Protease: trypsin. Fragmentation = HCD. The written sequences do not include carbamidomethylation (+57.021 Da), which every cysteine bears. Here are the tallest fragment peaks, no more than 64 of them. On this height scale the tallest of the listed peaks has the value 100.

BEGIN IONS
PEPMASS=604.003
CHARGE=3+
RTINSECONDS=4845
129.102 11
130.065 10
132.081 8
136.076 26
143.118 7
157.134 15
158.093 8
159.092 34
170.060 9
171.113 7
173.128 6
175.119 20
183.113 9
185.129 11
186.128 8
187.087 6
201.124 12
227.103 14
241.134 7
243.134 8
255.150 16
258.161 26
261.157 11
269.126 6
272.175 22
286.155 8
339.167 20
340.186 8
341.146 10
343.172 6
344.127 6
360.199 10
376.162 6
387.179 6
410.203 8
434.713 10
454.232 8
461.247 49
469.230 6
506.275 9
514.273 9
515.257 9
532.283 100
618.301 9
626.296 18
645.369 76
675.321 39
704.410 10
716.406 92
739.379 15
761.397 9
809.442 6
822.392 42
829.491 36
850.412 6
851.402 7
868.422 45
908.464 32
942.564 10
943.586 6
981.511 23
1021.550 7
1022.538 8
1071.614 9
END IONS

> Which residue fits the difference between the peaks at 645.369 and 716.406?
The gap equals 71.037 and corresponds to alanine (A), which has a residue mass of 71.037.

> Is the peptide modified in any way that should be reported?
No, none to report.

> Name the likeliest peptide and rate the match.
WVGGPEIELLAIATNAR 99%

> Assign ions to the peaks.
* 157.134 = int(LA-CO)
* 158.093 = y1-NH3
* 159.092 = immonium W
* 175.119 = y1
* 185.129 = int(LA)
* 227.103 = int(PE)
* 243.134 = int(EI)
* 258.161 = a2
* 286.155 = b2
* 340.186 = int(PEI)
* 341.146 = int(GGPE)
* 360.199 = y3
* 461.247 = y4
* 469.230 = int(PEIE)
* 514.273 = y5-H2O
* 515.257 = y5-NH3
* 532.283 = y5
* 626.296 = b6
* 645.369 = y6
* 716.406 = y7
* 739.379 = b7
* 829.491 = y8
* 850.412 = b8-H2O
* 868.422 = b8
* 981.511 = b9
* 1071.614 = y10